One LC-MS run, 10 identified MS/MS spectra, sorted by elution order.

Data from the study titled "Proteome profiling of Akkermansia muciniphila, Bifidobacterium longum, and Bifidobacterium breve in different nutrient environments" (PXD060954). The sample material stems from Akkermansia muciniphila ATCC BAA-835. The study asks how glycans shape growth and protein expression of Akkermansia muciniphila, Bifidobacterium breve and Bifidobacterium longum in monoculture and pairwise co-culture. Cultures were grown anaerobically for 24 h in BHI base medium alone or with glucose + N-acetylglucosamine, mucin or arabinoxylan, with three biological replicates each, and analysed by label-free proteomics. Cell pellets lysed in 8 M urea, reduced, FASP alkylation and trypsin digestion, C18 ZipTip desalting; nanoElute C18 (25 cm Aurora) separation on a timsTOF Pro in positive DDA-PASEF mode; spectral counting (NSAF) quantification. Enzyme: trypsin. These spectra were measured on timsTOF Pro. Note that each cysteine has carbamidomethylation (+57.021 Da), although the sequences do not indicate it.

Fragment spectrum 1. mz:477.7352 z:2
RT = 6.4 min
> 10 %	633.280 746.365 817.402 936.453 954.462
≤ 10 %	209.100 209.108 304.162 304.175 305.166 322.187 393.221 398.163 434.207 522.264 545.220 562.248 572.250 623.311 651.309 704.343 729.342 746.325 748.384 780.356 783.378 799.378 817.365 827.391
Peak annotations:
* 209.100 = b2
* 304.162 = y2
* 304.175 = b3-H2O
* 322.187 = b3
* 393.221 = b4
* 522.264 = b5
* 545.220 = y4-NH3
* 562.248 = y4
* 623.311 = a6
* 633.280 = y5
* 651.309 = b6
* 729.342 = y6-NH3
* 746.365 = y6
* 780.356 = b7
* 817.402 = y7
* 954.462 = precursor
Match: HALAEEER
How sure: high, 99%
Theoretical neutral mass: 953.4567 Da | Measured neutral mass: 953.456 Da

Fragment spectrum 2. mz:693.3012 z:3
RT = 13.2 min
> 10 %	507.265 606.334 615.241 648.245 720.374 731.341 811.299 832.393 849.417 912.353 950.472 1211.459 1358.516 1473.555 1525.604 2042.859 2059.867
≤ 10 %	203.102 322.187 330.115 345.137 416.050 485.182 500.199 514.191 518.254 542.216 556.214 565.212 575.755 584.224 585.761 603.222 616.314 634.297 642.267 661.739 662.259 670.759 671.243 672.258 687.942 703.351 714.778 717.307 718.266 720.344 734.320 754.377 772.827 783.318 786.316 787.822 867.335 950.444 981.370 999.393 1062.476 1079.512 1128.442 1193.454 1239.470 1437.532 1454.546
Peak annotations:
* 322.187 = y2
* 330.115 = b3-H2O
* 345.137 = int TEN
* 485.182 = b4
* 500.199 = b8^2+
* 507.265 = y4
* 606.334 = y5
* 615.241 = b10^2+
* 634.297 = y11^2+
* 648.245 = b5
* 670.759 = b11-H2O^2+
* 703.351 = y6-NH3
* 720.374 = y6
* 786.316 = b13^2+
* 811.299 = b6
* 832.393 = y7-NH3
* 849.417 = y7
* 912.353 = b7
* 950.472 = y8
* 981.370 = b8-H2O
* 999.393 = b8
* 1062.476 = y9-NH3
* 1079.512 = y9
* 1128.442 = b9
* 1211.459 = b10-H2O
* 1358.516 = b11
* 1454.546 = b12-H2O
Match: MTDHYYTSETENVGQFR
How sure: high, 99%
Theoretical neutral mass: 2076.8847 Da | Measured neutral mass: 2076.882 Da

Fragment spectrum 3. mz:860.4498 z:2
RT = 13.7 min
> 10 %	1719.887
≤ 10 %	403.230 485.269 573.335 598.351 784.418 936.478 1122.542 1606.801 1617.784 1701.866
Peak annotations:
* 403.230 = y4
* 485.269 = b4
* 573.335 = y6
* 598.351 = b5
* 784.418 = b7
* 936.478 = y9
* 1122.542 = y11
* 1606.801 = y15
* 1719.887 = precursor
Match: LKNELGESEFAVQGAK
How sure: fairly high, 90%
Theoretical neutral mass: 1718.8839 Da | Measured neutral mass: 1718.885 Da

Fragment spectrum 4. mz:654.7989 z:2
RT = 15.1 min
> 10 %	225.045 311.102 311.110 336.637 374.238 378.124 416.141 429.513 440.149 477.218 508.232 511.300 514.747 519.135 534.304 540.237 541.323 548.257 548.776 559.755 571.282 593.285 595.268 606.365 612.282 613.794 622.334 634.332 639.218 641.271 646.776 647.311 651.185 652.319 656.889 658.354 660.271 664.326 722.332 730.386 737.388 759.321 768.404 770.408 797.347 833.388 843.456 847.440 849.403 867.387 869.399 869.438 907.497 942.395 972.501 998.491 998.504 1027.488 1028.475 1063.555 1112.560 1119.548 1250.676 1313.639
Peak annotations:
* 311.110 = b2
* 440.149 = b3
* 534.304 = y4
* 768.404 = y6
* 998.491 = y8
Match: YM(+15.99)ETFSPYVR
How sure: fairly high, 90%
Theoretical neutral mass: 1307.5856 Da | Measured neutral mass: 1307.583 Da

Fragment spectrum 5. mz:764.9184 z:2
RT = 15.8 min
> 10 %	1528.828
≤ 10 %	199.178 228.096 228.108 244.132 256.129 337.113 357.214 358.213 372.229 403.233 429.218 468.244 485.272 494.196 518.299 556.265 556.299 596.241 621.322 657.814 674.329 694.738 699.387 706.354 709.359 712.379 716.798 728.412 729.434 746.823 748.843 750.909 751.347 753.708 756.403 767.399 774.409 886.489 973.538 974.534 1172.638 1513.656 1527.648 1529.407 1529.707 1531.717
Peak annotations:
* 244.132 = b2
* 357.214 = b3
* 372.229 = y3-NH3
* 468.244 = b5-NH3
* 485.272 = b5
* 518.299 = y4
* 556.299 = b6
* 621.322 = b13^2+
* 756.403 = precursor-NH3^2+
* 886.489 = y8
* 973.538 = y9
* 974.534 = y9 13C
* 1172.638 = y12
Match: DKLGAASASPLETLR
How sure: fairly high, 90%
Theoretical neutral mass: 1527.8257 Da | Measured neutral mass: 1527.822 Da

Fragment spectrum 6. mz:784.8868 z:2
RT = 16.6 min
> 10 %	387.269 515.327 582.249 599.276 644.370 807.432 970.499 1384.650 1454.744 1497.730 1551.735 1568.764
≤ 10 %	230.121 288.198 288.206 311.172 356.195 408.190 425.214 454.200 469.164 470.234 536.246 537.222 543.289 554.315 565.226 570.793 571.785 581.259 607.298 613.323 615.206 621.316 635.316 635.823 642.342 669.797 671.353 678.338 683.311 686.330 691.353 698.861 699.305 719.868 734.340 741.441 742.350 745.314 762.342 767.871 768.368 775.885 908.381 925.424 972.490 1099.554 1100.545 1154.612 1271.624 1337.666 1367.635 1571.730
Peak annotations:
* 288.206 = y2
* 356.195 = b4
* 387.269 = y3
* 470.234 = b5
* 515.327 = y4
* 581.259 = b6-H2O
* 582.249 = b6-NH3
* 599.276 = b6
* 607.298 = y9^2+
* 644.370 = y5
* 745.314 = b7-NH3
* 762.342 = b7
* 775.885 = precursor-H2O^2+
* 807.432 = y6
* 908.381 = b8-NH3
* 970.499 = y7
* 1099.554 = y8
* 1367.635 = y11-NH3
* 1384.650 = y11
* 1497.730 = y12
* 1568.764 = precursor
Match: ALGNNEYYEQVLR
How sure: high, 99%
Theoretical neutral mass: 1567.7631 Da | Measured neutral mass: 1567.759 Da

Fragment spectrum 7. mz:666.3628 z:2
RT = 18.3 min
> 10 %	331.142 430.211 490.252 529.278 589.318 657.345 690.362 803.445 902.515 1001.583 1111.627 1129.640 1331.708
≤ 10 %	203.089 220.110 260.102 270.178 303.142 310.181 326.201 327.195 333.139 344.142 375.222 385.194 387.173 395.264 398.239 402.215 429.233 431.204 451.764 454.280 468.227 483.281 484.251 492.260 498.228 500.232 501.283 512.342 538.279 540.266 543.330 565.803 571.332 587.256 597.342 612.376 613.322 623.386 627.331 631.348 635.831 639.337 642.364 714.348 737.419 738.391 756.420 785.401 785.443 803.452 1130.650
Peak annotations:
* 331.142 = b3
* 344.142 = int VDE
* 375.222 = y3
* 402.215 = a4
* 429.233 = int LTVD
* 430.211 = b4
* 451.764 = y8^2+
* 490.252 = y4
* 501.283 = a5
* 529.278 = b5
* 589.318 = y5
* 642.364 = b6
* 690.362 = y6
* 785.443 = y7-H2O
* 803.452 = y7
* 902.515 = y8
* 1001.583 = y9
* 1111.627 = y10-H2O
* 1129.640 = y10
* 1130.650 = y10 13C
Match: AMQVVLTVDEVK
How sure: high, 99%
Theoretical neutral mass: 1330.7166 Da | Measured neutral mass: 1330.711 Da

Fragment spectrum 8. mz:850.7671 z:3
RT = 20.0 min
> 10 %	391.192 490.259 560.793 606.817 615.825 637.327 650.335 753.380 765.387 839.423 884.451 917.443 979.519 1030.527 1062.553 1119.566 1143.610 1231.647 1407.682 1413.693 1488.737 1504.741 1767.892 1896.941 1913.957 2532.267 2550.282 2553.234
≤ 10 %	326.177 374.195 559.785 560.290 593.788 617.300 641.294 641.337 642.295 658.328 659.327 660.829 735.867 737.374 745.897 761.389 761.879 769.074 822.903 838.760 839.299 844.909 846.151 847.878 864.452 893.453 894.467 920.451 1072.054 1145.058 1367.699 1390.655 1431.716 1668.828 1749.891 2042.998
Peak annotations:
* 374.195 = y6-H2O^2+
* 391.192 = y3
* 490.259 = y4
* 560.290 = y10^2+
* 606.817 = b11-H2O^2+
* 615.825 = b11^2+
* 637.327 = y5
* 641.294 = b6
* 650.335 = b12-H2O^2+
* 660.829 = y12^2+
* 735.867 = b14-H2O^2+
* 765.387 = y6
* 864.452 = y7
* 884.451 = b17-H2O^2+
* 893.453 = b17^2+
* 917.443 = b8
* 1030.527 = b9
* 1062.553 = y9
* 1119.566 = y10
* 1143.610 = b10
* 1390.655 = y13-NH3
* 1407.682 = y13
* 1413.693 = b13-H2O
* 1431.716 = b13
* 1488.737 = b14
* 1668.828 = b16-H2O
* 1767.892 = b17-H2O
* 1896.941 = b18-NH3
* 1913.957 = b18
* 2550.282 = precursor
Match: NGRPTDIYILSSNGPTVQFVESR
How sure: high, 99%
Theoretical neutral mass: 2549.2874 Da | Measured neutral mass: 2549.279 Da

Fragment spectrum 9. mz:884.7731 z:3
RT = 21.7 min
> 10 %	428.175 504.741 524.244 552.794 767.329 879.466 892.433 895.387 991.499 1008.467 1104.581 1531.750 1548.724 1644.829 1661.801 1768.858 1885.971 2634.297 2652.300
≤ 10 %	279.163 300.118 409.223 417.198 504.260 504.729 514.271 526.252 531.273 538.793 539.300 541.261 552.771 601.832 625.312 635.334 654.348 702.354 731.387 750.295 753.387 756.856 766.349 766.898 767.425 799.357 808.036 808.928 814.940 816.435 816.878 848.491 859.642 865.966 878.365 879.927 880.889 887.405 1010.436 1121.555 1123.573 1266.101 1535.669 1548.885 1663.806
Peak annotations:
* 300.118 = int PSD
* 409.223 = y3
* 428.175 = int PSDQ
* 504.741 = y8^2+
* 524.244 = y4
* 541.261 = int PSDQL
* 552.771 = y9-NH3^2+
* 552.794 = b11^2+
* 625.312 = y10^2+
* 635.334 = int PHGVML
* 654.348 = int PSDQLI
* 702.354 = b14^2+
* 750.295 = y6-NH3
* 766.349 = y13-NH3^2+
* 767.329 = y6
* 878.365 = y7-NH3
* 879.466 = b17^2+
* 892.433 = b9
* 895.387 = y7
* 991.499 = b10
* 1008.467 = y8
* 1104.581 = b11
* 1121.555 = y9
* 1531.750 = b15
* 1548.724 = y13
* 1644.829 = b16
* 1661.801 = y14
* 1885.971 = b18
* 2652.300 = precursor
Match: AADPHGVMLVIPSDQLIQDQDSFR
How sure: fairly high, 90%
Theoretical neutral mass: 2651.3014 Da | Measured neutral mass: 2651.297 Da

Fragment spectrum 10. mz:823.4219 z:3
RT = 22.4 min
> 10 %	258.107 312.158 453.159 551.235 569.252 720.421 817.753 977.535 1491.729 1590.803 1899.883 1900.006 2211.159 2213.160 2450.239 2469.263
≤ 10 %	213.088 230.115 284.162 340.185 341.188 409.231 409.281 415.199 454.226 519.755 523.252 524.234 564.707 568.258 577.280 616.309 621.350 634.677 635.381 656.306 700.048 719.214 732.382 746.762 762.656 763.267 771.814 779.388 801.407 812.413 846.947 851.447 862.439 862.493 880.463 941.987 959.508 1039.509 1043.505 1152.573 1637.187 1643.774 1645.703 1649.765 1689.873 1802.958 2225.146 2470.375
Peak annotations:
* 213.088 = int PD
* 230.115 = a2
* 258.107 = b2
* 312.158 = int PDV
* 340.185 = int PEI
* 409.231 = y3
* 409.281 = int VPLV
* 453.159 = b4-NH3
* 454.226 = int PEIN
* 519.755 = y9^2+
* 568.258 = y10-NH3^2+
* 569.252 = b5
* 779.388 = b7
* 812.413 = y7
* 817.753 = precursor-NH3^3+
* 941.987 = y17-NH3^2+
* 959.508 = b9-H2O
* 977.535 = b9
* 1152.573 = y10
* 1491.729 = y13
* 1590.803 = y14
* 1689.873 = y15
* 1802.958 = y16
* 1900.006 = y17
* 2211.159 = y20
Match: QEPDVPLVVPEINPEAAFNHPR
How sure: fairly high, 90%
Theoretical neutral mass: 2467.2496 Da | Measured neutral mass: 2467.244 Da